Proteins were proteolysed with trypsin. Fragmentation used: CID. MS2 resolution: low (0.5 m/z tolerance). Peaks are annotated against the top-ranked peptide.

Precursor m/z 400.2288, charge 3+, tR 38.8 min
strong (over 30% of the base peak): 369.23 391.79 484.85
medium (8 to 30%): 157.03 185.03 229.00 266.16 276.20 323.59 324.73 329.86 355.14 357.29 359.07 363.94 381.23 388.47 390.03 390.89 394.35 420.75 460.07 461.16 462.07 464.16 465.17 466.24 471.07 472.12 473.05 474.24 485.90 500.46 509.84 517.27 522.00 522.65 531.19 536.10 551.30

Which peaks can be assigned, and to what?
m/z 359.07: y3
m/z 462.07: y4
m/z 381.23: y7^2
m/z 465.17: y9^2
m/z 551.30: b5
m/z 276.20: b5^2
m/z 369.23: b7^2
m/z 420.75: b8^2

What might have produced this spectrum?
LRPALGECLAR
Assignment confidence: 98%

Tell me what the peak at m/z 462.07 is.
m/z 462.07 is identified as y4, representing the last 4 residues (CLAR), charge 1+.